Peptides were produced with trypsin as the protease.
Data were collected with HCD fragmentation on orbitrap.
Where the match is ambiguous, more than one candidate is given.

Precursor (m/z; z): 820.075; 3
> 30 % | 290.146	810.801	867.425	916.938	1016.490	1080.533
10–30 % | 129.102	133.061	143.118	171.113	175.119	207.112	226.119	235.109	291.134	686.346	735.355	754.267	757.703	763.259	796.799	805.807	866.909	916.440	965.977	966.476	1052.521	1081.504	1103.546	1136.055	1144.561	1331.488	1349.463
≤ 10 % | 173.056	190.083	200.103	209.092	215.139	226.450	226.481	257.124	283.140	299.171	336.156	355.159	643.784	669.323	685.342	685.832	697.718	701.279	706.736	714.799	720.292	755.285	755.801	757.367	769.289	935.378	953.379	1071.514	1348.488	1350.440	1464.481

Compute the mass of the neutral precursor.
Multiplying (m/z − 1.00728) by 3 gives a neutral mass of 2457.203 Da.

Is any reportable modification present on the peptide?
No, there is none to report.

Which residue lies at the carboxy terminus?
R, arginine.

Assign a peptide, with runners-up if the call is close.
VAQGATVVTFDHEHVPTEHLDR (0.99)

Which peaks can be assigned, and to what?
143.118: a2, 171.113: b2, 175.119: y1, 257.124: int(AQG), 290.146: y2, 299.171: b3, 669.323: y5, 685.342: y11++, 866.909: y14++, 867.425: y7, 916.440: y15++, 916.938: y15++ isotope, 965.977: y16++, 966.476: y16++ isotope, 1016.490: y17++, 1071.514: y19-H2O++, 1080.533: y19++, 1103.546: y9, 1136.055: y20-NH3++, 1144.561: y20++